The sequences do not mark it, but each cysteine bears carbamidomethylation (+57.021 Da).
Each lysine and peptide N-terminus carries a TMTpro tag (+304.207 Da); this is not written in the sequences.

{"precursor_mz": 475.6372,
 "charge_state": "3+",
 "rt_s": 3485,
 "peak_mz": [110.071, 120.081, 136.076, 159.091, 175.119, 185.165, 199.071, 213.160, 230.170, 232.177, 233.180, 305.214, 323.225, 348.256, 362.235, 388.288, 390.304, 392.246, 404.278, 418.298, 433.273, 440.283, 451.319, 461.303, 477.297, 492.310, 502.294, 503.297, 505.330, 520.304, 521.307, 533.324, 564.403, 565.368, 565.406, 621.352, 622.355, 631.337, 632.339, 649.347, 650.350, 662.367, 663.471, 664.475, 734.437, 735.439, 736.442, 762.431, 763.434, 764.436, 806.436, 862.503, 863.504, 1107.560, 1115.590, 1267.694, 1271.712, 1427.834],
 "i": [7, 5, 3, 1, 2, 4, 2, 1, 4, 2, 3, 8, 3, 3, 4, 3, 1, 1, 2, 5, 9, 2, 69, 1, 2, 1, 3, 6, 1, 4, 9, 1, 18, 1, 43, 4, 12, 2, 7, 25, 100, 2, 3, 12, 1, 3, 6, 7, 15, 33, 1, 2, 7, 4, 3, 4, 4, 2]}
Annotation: y1 +K = 451.319, y2 +L = 564.403, y3 +V = 663.471, b1 +G = 362.235, b2 +A = 433.273, b3 +S = 520.304, b4 +E = 649.347, b5 +I = 762.431, b3-H2O = 502.294, b4-H2O = 631.337, a3 = 492.310, a4 = 621.352, a5 = 734.437, whole tag = 305.214
Assignment: GASEIVLK
Probability: 99%
Elemental formula: C52[13C]14H115N11[15N]4O18 | Backbone bonds with an ion: 7 of 7 | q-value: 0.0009 | Species: Rattus norvegicus | Precursor neutral mass: 1423.890 Da

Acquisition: The material is from Rattus norvegicus. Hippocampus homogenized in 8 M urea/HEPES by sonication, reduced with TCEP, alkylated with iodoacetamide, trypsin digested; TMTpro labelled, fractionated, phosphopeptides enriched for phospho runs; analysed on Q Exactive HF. Recorded for this sample: material: hippocampus; time: aged (70 weeks old at start); tmt mix: ethanol gavage and water gavage rats; fraction: 17. Proteolytic enzyme: trypsin. Spectra were acquired on Q Exactive HF.